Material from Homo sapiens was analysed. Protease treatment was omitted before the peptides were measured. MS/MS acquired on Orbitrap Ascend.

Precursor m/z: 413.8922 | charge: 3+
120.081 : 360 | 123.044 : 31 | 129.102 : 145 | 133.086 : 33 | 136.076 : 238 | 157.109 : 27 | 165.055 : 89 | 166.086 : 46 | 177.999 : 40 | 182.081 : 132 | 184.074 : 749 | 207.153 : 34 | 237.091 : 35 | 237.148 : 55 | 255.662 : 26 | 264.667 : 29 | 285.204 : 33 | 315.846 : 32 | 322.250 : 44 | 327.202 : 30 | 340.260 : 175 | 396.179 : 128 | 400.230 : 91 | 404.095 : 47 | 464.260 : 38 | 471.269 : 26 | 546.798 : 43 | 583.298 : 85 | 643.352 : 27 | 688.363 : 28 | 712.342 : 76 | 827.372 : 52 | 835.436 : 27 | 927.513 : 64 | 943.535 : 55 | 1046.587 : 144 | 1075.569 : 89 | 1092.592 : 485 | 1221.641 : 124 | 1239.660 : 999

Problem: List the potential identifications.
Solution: {"RKKDENRFF": "99%"}

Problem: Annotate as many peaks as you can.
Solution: 1239.66: precursor, 120.08: F immonium, 583.30: y4, 712.34: y5, 927.51: b7, 827.37: y6, 166.09: y1, 464.26: b7^2, 207.15: b3^2, 285.20: b2, 264.67: b4^2, 255.66: b4-18^2